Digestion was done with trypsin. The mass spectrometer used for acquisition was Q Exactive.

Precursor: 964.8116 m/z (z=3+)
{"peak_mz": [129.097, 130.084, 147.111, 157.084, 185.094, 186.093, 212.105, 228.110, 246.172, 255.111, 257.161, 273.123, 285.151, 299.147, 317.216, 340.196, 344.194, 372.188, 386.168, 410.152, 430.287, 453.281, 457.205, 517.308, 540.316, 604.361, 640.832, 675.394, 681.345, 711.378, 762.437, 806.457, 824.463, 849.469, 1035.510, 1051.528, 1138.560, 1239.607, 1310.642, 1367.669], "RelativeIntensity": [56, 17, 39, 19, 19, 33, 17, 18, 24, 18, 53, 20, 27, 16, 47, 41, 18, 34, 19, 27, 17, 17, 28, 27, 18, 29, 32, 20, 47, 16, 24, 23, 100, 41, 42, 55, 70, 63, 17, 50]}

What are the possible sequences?
- AGGVSPNKLPSSNASSAGATSSDSSASSIAVK (near certain, 99%)

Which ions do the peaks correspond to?
y1 147.111; y3 317.216; y6 604.361; y7 675.394; y8 762.437; y9 849.469; y11 1051.528; y12 1138.560; y13 1239.607; y14 1310.642; b4 285.151; b5 372.188; b8 711.378; b9 824.463; b14^2 640.832; y1-NH3 130.084; b9-H2O 806.457; a4 257.161; a5 344.194; internal SP 185.094; internal PNK 340.196; internal PSSN 386.168; internal PNKL 453.281; internal PSSNA 457.205